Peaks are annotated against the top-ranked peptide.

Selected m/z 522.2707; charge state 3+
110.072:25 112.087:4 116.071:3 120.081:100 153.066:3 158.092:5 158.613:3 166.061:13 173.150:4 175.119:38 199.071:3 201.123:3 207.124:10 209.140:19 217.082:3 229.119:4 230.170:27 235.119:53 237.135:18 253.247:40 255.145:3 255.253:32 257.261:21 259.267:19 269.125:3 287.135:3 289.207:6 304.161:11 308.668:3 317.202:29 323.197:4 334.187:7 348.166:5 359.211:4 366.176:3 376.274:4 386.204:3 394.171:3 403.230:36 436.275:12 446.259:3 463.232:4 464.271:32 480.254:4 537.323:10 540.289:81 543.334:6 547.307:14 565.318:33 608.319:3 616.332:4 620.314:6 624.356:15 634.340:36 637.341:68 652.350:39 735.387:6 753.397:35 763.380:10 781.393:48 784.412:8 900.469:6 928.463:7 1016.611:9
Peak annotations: 175.119 y1 +R; 304.161 y2 +E; 403.230 y3 +V; 540.289 y4 +H; 637.341 y5 +P; 784.412 y6 +F; 317.202 b1 +(tmt)-S; 464.271 b2 +F; 565.318 b3 +T; 652.350 b4 +S; 781.393 b5 +E; 928.463 b6 +F; 158.092 y1-NH3; 287.135 y2-NH3; 386.204 y3-NH3; 620.314 y5-NH3; 446.259 b2-H2O; 547.307 b3-H2O; 634.340 b4-H2O; 763.380 b5-H2O; 289.207 a1; 436.275 a2; 537.323 a3; 624.356 a4; 753.397 a5; 900.469 a6; 199.071 int SE-H2O; 201.123 int VE-CO; 207.124 int PH-CO; 209.140 int HV-CO; 217.082 int SE; 229.119 int VE; 235.119 int PH; 237.135 int HV; 334.187 int PHV; 348.166 int HVE-H2O; 366.176 int HVE; 463.232 int PHVE; 110.072 imm(H); 112.087 imm(R-NH3); 120.081 imm(F); 230.170 cleaved tag
Peptide candidates: {"(tmt)-SFTSEFPHVER": "firm, 99%"}
Mods: a TMT 6/10/11-plex tag on the N-terminus | Calculated monoisotopic mass: 1563.7884 Da | Bond coverage: 10 of 10 | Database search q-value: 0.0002 | Observed mass: 1563.790 Da | Residues whose order the peaks leave open: none

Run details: The sample is from Lathyrus oleraceus subsp. oleraceus. Conditions of this sample: material: seed protein isolate. Digest: trypsin. Source instrument: Q Exactive.